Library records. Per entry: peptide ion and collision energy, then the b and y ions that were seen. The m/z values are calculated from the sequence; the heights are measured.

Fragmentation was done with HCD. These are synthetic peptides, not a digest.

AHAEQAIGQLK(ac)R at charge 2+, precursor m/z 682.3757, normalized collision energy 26
175.119 (I=120) [y1+]  209.103 (I=849) [b2+]  280.140 (I=350) [b3+]  345.224 (I=70) [y2+]  409.183 (I=210) [b4+]
458.309 (I=60) [y3+]  537.242 (I=160) [b5+]  578.328 (I=10) [y10++]  586.367 (I=40) [y4+]  608.279 (I=240) [b6+]
643.389 (I=549) [y5+]  646.857 (I=360) [y11++]  721.363 (I=280) [b7+]  756.473 (I=310) [y6+]  778.384 (I=40) [b8+]
827.510 (I=350) [y7+]  906.443 (I=60) [b9+]  955.568 (I=330) [y8+]  1019.527 (I=50) [b10+]  1084.611 (I=410) [y9+]
1155.648 (I=999) [y10+]  1189.632 (I=70) [b11+]

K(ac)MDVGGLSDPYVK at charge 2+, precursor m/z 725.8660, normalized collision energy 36
147.113 (I=80) [y1+]  246.181 (I=220) [y2+]  302.153 (I=270) [b2+]  409.245 (I=70) [y3+]  417.180 (I=589) [b3+]
506.297 (I=999) [y4+]  516.249 (I=30) [b4+]  621.324 (I=40) [y5+]  630.292 (I=30) [b6+]  708.356 (I=80) [y6+]
821.440 (I=30) [y7+]  878.462 (I=60) [y8+]  935.483 (I=220) [y9+]  945.435 (I=10) [b9+]  1034.552 (I=70) [y10+]
1149.579 (I=140) [y11+]  1280.619 (I=30) [y12+]

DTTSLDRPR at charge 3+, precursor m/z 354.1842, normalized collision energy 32
175.119 (I=529) [y1+]  214.640 (I=839) [y3++]  217.082 (I=90) [b2+]  272.172 (I=370) [y2+]  328.696 (I=280) [y5++]
372.212 (I=999) [y6++]  422.735 (I=889) [y7++]  428.273 (I=70) [y3+]  473.259 (I=110) [y8++]  543.300 (I=90) [y4+]
656.384 (I=50) [y5+]  743.416 (I=60) [y6+]

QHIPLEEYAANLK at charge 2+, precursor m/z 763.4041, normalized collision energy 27
147.113 (I=20) [y1+]  260.197 (I=20) [y2+]  266.125 (I=340) [b2+]  340.192 (I=10) [y6++]  374.240 (I=30) [y3+]
379.209 (I=569) [b3+]  445.277 (I=30) [y4+]  469.235 (I=10) [y8++]  516.314 (I=30) [y5+]  574.303 (I=60) [y10++]
630.845 (I=30) [y11++]  679.377 (I=40) [y6+]  699.375 (I=20) [y12++]  808.420 (I=40) [y7+]  937.463 (I=40) [y8+]
1050.547 (I=20) [y9+]  1147.599 (I=999) [y10+]  1260.683 (I=140) [y11+]

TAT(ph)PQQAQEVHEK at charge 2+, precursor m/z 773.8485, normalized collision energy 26
173.092 (I=140) [b2+]  276.155 (I=90) [y2+]  354.106 (I=310) [b3+]  413.214 (I=260) [y3+]  512.283 (I=70) [y4+]
579.217 (I=50) [b5+]  597.299 (I=999) [y10++]  641.325 (I=100) [y5+]  687.806 (I=60) [y11++]  700.796 (I=60) [b12++]
769.384 (I=120) [y6+]  840.421 (I=290) [y7+]  968.480 (I=220) [y8+]  1193.591 (I=380) [y10+]

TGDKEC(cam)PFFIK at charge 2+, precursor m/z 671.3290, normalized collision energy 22
147.113 (I=719) [y1+]  159.076 (I=20) [b2+]  260.197 (I=549) [y2+]  274.103 (I=190) [b3+]  402.198 (I=310) [b4+]
407.265 (I=240) [y3+]  468.200 (I=130) [b8++]  534.781 (I=759) [y8++]  541.734 (I=549) [b9++]  592.294 (I=629) [y9++]
598.276 (I=250) [b10++]  620.805 (I=300) [y10++]  651.386 (I=480) [y5+]  691.272 (I=440) [b6+]  811.417 (I=569) [y6+]
935.393 (I=300) [b8+]  940.460 (I=999) [y7+]  1068.555 (I=140) [y8+]  1082.461 (I=709) [b9+]  1183.582 (I=60) [y9+]
1195.545 (I=729) [b10+]

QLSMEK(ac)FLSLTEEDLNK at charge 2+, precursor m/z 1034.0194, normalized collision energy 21
242.150 (I=130) [b2+]  261.156 (I=150) [y2+]  489.267 (I=110) [y4+]  589.265 (I=90) [b5+]  747.352 (I=100) [y6+]
759.371 (I=130) [b6+]  848.400 (I=380) [y7+]  906.439 (I=110) [b7+]  961.484 (I=170) [y8+]  1019.523 (I=150) [b8+]
1048.516 (I=999) [y9+]  1161.600 (I=410) [y10+]  1308.668 (I=360) [y11+]  1825.889 (I=110) [y15+]

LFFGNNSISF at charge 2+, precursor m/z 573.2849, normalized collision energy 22
166.086 (I=599) [y1+]  253.118 (I=999) [y2+]  261.160 (I=120) [b2+]  366.202 (I=20) [y3+]  567.277 (I=20) [y5+]
579.293 (I=20) [b5+]  693.336 (I=50) [b6+]  738.342 (I=30) [y7+]  780.367 (I=130) [b7+]  885.410 (I=40) [y8+]
893.452 (I=180) [b8+]  980.484 (I=110) [b9+]